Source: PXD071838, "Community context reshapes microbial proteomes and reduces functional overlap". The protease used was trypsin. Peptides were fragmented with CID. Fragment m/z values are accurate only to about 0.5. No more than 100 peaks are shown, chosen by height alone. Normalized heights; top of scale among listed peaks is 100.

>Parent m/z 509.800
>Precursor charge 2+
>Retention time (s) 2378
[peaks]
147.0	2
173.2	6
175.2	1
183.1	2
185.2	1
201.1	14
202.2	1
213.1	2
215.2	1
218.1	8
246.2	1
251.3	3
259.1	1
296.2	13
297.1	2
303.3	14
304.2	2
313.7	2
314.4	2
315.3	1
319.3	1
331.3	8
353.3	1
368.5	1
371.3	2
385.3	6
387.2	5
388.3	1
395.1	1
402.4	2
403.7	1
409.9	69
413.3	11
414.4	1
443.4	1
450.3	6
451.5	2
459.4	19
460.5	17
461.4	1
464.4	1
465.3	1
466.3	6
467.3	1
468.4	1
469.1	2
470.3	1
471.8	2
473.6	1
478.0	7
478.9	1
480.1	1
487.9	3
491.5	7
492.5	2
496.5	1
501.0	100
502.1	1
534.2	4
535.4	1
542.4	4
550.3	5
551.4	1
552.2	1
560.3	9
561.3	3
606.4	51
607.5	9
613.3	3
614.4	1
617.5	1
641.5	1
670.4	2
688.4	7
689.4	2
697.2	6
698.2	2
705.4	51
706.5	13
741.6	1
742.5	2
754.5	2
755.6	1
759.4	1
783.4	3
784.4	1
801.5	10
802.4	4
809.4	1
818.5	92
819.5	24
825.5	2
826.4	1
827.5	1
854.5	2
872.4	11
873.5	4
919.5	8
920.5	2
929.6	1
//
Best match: VTLVM[Oxidation]GALAK
How sure: 99%
Mods: oxidation on M5; Calculated mass: 1017.5893 Da; Measured neutral mass: 1017.585 Da; Residues the ladder does not order: G6-A7
Matched peaks: 173.2 a2, 201.1 b2, 218.1 y2, 296.2 b3-18, 331.3 y3, 409.9 y8^2, 413.3 b4, 414.4 b4 isotope, 459.4 y5, 501.0 parent-18^2, 542.4 b5-18, 560.3 b5, 561.3 b5 isotope, 606.4 y6, 607.5 y6 isotope, 705.4 y7, 706.5 y7 isotope, 783.4 b8-18, 784.4 b8-18 isotope, 801.5 b8, 802.4 b8 isotope, 818.5 y8, 819.5 y8 isotope, 854.5 b9-18, 872.4 b9, 873.5 b9 isotope, 919.5 y9, 920.5 y9 isotope